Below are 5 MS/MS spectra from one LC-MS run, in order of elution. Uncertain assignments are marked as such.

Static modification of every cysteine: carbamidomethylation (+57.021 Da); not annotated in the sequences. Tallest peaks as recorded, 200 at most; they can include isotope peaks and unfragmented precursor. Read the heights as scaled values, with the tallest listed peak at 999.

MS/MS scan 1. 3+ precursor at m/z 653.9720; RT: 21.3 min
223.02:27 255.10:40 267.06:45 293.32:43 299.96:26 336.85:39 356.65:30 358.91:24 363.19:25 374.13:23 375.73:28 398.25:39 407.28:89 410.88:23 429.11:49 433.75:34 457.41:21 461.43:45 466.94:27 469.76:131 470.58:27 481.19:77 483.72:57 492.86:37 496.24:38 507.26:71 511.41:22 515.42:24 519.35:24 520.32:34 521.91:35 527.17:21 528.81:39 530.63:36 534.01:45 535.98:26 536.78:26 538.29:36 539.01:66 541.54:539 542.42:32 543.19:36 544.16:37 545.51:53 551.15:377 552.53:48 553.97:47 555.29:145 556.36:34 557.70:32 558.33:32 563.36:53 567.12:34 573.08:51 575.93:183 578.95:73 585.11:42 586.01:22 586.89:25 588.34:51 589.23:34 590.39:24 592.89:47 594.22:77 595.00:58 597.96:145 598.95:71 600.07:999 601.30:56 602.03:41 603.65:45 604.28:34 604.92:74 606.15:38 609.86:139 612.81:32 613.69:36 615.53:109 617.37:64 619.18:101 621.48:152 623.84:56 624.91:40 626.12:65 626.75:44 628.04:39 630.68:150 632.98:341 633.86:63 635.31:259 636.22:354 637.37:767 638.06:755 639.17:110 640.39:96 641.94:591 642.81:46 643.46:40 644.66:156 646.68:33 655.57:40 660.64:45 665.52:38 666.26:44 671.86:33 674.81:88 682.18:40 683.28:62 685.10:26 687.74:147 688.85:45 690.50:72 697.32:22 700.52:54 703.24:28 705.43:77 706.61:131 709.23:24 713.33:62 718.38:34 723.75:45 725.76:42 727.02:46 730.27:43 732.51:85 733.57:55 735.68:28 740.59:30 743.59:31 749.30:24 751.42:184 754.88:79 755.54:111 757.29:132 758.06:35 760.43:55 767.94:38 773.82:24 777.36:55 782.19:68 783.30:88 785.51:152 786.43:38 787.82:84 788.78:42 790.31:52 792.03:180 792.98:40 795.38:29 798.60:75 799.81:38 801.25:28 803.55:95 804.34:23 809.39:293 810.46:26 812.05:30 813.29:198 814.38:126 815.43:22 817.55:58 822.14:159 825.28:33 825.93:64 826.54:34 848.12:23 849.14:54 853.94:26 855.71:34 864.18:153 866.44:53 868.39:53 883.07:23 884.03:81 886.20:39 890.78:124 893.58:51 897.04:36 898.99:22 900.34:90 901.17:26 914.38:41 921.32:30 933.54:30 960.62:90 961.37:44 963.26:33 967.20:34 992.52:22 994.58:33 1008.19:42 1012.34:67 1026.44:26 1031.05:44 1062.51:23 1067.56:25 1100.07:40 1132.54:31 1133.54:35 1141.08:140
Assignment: not identified

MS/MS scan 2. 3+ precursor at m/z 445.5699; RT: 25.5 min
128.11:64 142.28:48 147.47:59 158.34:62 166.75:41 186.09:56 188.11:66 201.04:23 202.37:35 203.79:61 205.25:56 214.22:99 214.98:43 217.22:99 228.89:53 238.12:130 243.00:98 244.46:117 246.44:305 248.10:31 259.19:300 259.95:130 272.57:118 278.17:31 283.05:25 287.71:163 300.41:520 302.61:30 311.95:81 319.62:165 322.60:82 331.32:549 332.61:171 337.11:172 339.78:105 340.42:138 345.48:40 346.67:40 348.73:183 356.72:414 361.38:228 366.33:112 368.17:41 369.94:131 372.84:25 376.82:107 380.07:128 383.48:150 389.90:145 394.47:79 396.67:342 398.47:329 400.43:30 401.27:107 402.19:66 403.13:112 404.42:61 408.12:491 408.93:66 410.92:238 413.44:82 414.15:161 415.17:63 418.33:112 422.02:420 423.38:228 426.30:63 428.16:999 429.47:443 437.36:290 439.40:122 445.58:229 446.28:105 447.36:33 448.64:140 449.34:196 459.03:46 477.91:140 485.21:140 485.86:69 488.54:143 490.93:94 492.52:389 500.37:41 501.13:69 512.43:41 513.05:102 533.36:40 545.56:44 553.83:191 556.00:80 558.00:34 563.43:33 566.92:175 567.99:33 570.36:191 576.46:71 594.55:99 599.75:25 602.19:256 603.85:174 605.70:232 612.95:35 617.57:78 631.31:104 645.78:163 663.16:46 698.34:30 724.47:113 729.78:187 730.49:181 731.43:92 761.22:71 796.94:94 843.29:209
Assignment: unidentified

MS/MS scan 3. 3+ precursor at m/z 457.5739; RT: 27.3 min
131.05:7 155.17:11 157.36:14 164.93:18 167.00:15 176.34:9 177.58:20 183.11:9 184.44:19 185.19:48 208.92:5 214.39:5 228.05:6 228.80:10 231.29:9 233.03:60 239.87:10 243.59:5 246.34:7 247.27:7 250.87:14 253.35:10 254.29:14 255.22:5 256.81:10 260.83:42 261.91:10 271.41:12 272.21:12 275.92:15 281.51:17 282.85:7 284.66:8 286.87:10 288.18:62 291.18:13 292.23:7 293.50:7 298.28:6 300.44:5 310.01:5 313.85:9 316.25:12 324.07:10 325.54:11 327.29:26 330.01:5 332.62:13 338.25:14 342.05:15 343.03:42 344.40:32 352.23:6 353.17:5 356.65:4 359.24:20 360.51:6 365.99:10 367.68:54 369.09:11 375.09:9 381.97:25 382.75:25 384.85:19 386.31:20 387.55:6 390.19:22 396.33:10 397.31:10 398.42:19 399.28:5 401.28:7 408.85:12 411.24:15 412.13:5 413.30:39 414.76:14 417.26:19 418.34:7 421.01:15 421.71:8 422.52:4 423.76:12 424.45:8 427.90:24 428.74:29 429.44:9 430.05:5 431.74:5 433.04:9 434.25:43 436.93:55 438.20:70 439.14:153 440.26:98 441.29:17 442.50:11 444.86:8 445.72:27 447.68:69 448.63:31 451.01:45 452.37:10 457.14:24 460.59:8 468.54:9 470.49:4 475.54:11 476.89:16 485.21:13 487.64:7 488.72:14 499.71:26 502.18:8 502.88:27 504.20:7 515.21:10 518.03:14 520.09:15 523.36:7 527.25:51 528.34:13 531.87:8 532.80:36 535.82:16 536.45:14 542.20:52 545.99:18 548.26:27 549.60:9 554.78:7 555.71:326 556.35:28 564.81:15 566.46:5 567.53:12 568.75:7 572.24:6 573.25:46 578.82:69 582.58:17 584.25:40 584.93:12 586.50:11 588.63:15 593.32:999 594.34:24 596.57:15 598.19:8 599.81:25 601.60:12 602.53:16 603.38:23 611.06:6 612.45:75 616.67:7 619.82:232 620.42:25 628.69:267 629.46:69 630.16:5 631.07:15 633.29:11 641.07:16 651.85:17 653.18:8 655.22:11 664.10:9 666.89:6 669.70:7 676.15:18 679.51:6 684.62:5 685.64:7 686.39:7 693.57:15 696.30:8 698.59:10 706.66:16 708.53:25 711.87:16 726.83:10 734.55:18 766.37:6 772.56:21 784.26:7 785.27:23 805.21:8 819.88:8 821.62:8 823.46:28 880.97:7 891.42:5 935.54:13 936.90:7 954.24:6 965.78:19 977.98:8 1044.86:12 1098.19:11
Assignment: none found

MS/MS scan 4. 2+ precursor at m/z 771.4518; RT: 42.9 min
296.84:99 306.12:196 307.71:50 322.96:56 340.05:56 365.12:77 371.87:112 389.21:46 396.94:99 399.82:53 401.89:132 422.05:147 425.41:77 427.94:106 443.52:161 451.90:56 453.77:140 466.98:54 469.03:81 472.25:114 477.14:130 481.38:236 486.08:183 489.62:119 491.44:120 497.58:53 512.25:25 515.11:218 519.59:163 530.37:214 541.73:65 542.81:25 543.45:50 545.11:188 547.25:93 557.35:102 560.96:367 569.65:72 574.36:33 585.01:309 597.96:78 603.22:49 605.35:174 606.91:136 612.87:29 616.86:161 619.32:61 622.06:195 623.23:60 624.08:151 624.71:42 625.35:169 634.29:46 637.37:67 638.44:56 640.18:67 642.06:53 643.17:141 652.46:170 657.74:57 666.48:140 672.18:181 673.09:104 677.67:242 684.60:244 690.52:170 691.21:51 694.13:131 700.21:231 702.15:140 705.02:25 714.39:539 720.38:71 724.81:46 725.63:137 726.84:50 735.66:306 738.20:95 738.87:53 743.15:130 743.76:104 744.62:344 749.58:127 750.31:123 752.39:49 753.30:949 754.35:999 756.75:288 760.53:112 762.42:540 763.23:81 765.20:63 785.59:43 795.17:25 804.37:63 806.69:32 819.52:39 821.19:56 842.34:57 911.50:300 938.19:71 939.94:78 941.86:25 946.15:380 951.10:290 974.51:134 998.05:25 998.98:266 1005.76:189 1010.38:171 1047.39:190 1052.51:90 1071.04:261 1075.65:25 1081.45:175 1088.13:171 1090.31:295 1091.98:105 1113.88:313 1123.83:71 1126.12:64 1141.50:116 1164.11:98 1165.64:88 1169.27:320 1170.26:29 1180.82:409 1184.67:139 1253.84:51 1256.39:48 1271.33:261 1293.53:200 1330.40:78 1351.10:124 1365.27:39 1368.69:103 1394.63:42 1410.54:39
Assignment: unidentified

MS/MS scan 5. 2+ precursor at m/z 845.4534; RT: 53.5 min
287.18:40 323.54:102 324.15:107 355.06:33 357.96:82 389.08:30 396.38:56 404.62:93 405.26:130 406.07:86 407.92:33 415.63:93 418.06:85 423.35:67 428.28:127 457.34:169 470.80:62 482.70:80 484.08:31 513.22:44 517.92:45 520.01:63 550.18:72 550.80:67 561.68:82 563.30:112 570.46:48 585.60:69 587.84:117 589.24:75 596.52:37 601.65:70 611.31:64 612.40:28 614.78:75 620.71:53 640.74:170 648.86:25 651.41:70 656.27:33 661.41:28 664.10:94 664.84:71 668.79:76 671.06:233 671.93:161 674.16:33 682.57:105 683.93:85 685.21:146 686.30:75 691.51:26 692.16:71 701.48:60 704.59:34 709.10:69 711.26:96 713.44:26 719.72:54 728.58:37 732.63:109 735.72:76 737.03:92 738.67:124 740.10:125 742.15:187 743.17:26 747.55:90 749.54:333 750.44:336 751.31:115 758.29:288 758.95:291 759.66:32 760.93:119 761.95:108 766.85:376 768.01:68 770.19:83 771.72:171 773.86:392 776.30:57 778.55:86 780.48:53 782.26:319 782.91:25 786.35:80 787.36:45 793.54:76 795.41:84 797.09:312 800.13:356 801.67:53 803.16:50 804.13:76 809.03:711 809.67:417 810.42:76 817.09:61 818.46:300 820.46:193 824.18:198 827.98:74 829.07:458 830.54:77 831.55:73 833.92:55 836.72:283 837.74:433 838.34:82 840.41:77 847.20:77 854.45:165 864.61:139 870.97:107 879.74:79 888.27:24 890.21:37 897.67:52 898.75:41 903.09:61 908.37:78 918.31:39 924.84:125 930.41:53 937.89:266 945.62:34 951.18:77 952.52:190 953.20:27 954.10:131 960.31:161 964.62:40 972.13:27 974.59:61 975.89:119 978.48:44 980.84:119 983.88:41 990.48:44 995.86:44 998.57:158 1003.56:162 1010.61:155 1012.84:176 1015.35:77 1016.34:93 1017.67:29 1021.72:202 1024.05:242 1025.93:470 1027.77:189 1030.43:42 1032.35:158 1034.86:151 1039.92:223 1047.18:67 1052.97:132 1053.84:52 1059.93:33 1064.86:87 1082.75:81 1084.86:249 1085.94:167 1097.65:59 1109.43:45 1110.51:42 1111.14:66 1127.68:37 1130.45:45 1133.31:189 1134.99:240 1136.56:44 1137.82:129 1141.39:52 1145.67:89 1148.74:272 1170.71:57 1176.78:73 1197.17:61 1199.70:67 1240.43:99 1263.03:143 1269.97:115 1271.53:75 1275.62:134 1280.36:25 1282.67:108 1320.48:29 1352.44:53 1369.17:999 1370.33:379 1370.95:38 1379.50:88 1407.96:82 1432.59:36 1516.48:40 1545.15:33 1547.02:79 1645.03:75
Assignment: no confident match

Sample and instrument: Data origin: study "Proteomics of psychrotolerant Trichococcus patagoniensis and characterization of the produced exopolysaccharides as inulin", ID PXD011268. organism=Trichococcus patagoniensis. Cells lysed by French press; 40 µg protein run briefly on SDS gel, Coomassie stained, reduced and carbamidomethylated, cut into 4 slices, in-gel trypsin digestion; nanoLC–LTQ-Orbitrap XL MS/MS. Sample conditions: strain: DSM 18806T; material: cells; treatment: growth at 0 °C; extract: French press lysate, in-gel tryptic digest; fraction: gel slice c. The protease used was trypsin. Fragment ions were generated by CID. Fragment masses are of low resolution, good to about 0.5 m/z.